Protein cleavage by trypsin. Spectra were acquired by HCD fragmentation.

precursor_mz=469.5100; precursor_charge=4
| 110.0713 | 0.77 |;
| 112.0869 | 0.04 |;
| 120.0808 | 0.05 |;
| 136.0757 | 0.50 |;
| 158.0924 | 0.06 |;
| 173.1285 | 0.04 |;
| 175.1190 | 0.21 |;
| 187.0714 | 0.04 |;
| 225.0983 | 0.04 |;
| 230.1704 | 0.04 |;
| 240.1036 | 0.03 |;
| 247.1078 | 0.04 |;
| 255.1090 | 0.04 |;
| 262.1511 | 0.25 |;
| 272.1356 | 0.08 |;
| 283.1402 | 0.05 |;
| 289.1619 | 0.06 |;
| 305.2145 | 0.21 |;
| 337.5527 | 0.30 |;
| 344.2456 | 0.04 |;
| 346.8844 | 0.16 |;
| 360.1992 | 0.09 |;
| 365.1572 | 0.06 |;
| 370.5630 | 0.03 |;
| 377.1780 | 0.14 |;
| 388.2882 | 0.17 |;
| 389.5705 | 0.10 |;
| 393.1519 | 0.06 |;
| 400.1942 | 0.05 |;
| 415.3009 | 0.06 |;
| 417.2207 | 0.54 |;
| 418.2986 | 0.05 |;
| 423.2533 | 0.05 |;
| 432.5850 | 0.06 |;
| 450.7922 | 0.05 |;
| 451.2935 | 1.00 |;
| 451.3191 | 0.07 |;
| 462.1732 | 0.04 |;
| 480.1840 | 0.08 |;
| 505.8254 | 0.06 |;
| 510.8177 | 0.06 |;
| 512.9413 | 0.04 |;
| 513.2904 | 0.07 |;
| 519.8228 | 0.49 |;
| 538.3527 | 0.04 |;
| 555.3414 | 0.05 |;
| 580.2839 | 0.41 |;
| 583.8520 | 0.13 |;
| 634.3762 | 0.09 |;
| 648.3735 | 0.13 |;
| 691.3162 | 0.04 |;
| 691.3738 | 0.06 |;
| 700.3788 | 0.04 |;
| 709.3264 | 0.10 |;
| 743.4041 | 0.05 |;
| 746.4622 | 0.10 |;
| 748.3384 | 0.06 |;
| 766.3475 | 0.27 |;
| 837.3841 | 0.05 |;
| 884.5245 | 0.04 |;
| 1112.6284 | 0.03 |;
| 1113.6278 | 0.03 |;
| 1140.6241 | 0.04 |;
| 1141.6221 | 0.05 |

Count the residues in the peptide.
Peptide length = 14 residues.

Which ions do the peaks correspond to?
m/z 175.1190: y1
m/z 289.1619: y2
m/z 360.1992: y3
m/z 417.2207: y4
m/z 580.2839: y5
m/z 709.3264: y6
m/z 766.3475: y7
m/z 837.3841: y8
m/z 418.2986: b1
m/z 344.2456: b3^2
m/z 451.2935: b5^2
m/z 519.8228: b6^2
m/z 346.8844: b6^3
m/z 555.3414: b7^2
m/z 370.5630: b7^3
m/z 583.8520: b8^2
m/z 389.5705: b8^3
m/z 648.3735: b9^2
m/z 432.5850: b9^3
m/z 158.0924: y1-17
m/z 272.1356: y2-17
m/z 400.1942: y4-17
m/z 691.3162: y6-18
m/z 748.3384: y7-18
m/z 510.8177: b6-18^2
m/z 187.0714: internal GE
m/z 110.0713: immonium H
m/z 112.0869: immonium R-17
m/z 136.0757: immonium Y
m/z 305.2145: cleaved tag

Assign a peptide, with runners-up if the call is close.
{"(tmtpro)-IIRVDHAGEYGANR": "near certain, 99%"}

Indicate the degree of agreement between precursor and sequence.
The calculated m/z equals 469.5094; accordingly, the error equals +1.4 ppm.

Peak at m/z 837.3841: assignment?
The peak at m/z 837.3841 is assigned to y8, which represents the last 8 residues (AGEYGANR), charge 1+.

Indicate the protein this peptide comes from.
NADPH-dependent 3-demethoxyubiquinone 3-hydroxylase, mitochondrial (Coq7, P97478, Mus musculus), residues 52 to 65.

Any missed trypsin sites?
1, C-terminal to R3.